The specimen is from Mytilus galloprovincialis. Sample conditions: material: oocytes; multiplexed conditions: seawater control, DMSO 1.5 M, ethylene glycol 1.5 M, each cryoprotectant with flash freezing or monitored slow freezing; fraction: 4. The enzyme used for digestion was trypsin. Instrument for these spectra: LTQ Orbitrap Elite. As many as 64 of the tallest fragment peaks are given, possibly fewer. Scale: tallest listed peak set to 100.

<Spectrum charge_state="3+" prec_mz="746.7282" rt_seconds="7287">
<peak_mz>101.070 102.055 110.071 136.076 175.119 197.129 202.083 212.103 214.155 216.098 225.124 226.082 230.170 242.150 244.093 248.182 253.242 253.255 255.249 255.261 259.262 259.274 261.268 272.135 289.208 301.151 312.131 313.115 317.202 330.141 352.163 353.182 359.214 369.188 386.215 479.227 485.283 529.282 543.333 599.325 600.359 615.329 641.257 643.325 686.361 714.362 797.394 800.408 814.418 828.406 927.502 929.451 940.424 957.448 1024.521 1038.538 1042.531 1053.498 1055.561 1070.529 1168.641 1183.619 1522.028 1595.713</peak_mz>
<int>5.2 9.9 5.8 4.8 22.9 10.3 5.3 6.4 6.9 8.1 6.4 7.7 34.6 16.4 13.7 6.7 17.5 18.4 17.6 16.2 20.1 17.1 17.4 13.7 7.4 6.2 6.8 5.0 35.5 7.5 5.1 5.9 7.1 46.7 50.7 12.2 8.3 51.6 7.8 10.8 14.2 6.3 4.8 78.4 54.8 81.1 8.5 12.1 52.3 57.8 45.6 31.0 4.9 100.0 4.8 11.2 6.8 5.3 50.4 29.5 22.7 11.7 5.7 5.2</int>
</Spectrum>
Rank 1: (+229.16)-SPDNANELLQLQSNVPNR
Confidence in the match: 99%
Other candidates: none
Error: +1.1 ppm; Matched intensity: 83%; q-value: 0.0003; Protein: C-factor (MGAL_10B003712, A0A8B6HE75); Position in protein: 37-54; Observed mass: 2237.163 Da; Order not fixed by the main ion series: P2-D3, P16-N17
What each peak is: 101.070 imm(Q) | 102.055 imm(E) | 175.119 y1 | 197.129 internal VP | 202.083 internal SN | 212.103 internal PN | 214.155 internal LQ-CO | 216.098 internal QS | 226.082 internal NE-H2O | 230.170 intact tag | 242.150 internal LQ | 244.093 internal NE | 272.135 y2-NH3 | 289.208 a1 | 301.151 internal SNV | 312.131 internal QSN-H2O | 317.202 b1 | 330.141 internal QSN | 369.188 y3-NH3 | 386.215 y3 | 485.283 y4 | 529.282 b3 | 599.325 y5 | 615.329 a4 | 641.257 internal PDNANE | 643.325 b4 | 686.361 y6 | 714.362 b5 | 797.394 y7-NH3 | 800.408 a6 | 814.418 y7 | 828.406 b6 | 927.502 y8 | 929.451 a7 | 940.424 b7-NH3 | 957.448 b7 | 1038.538 y9-NH3 | 1042.531 a8 | 1053.498 b8-NH3 | 1055.561 y9 | 1070.529 b8 | 1168.641 y10 | 1183.619 b9